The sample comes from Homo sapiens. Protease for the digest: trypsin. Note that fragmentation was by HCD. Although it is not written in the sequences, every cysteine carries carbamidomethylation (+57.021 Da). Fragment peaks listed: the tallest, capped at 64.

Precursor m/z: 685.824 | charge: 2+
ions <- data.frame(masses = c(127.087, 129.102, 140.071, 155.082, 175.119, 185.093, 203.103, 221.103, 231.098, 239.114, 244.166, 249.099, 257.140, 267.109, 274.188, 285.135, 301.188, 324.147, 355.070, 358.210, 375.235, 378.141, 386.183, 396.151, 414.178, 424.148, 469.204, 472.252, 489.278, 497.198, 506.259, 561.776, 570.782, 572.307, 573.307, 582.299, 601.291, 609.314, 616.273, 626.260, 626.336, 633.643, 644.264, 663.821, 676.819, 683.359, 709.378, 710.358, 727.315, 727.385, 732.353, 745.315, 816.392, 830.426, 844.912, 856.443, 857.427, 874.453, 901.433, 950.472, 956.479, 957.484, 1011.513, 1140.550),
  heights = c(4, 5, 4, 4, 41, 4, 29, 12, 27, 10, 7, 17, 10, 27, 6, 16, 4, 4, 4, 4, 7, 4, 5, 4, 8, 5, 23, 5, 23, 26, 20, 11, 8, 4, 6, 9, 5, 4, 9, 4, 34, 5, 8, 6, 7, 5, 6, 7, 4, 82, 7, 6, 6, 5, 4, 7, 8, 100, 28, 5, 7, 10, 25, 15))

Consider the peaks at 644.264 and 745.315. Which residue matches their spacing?
A residue mass of 101.048, that of threonine (T), matches the observed gap of 101.051.

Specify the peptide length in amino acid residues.
It contains 11 residues.

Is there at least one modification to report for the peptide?
Reportable modification: yes; deamidation on Q2.

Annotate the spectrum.
y(1) +R (175.119); y(2) +V (274.188); y(3) +T (375.235); y(4) +N (489.278); y(5) +H (626.336); y(6) +T (727.385); y(7) +F (874.453); y(8) +H (1011.513); y(8)++ (506.259); y(9) +E (1140.550); y(9)++ (570.782); b(2) +TQ[Deamidated] (231.098); b(4) +EH (497.198); b(5) +F (644.264); b(6) +T (745.315); y(3)-NH3 (358.210); y(4)-NH3 (472.252); y(5)-NH3 (609.314); y(6)-H2O (709.378); y(6)-NH3 (710.358); y(7)-H2O (856.443); y(7)-NH3 (857.427); y(9)-H2O++ (561.776); b(5)-H2O (626.260); a(2) (203.103); a(4) (469.204); a(5) (616.273); parent-H2O++ (676.819); int. TH-H2O (221.103); int. TH (239.114); int. EH-H2O (249.099); int. HF-CO (257.140); int. EH (267.109); int. HF (285.135); int. Q[Deamidated]EH-H2O (378.141); int. HFT (386.183); int. Q[Deamidated]EH (396.151); int. EHF (414.178)

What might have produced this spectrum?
{"TQ[Deamidated]EHFTHNTVR": "99%"}

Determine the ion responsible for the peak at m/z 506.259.
Assignment for m/z 506.259: y(8)++, i.e. the last 8 residues (HFTHNTVR), charge 2+.